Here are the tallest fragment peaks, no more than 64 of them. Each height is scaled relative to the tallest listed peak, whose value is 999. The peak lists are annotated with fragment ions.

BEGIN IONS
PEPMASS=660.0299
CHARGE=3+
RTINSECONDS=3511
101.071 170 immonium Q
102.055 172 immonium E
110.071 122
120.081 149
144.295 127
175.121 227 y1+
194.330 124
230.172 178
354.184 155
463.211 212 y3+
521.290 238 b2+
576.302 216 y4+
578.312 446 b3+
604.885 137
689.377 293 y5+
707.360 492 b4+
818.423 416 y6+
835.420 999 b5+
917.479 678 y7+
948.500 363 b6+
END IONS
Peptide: [TMTpro]-TDGEQLIVEILQC[Carbamidomethyl]R
Match probability: 99%
Theoretical neutral mass: 1977.0526 Da
Error: +7.7 ppm
Explained intensity: 83%
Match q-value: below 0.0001
Protein: Protein piccolo (Pclo, Q9QYX7)
Species: Mus musculus
Measured neutral mass: 1977.068 Da
Order taken from the database: T1-D2, Q12-C13

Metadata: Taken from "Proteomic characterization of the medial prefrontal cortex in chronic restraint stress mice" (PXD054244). The analysed material came from Mus musculus. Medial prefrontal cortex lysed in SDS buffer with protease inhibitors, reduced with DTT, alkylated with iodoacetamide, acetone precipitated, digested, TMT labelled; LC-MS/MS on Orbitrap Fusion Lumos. Sample conditions: material: medial prefrontal cortex. The peptides come from proteins digested with trypsin. Spectrometer: Orbitrap Fusion Lumos.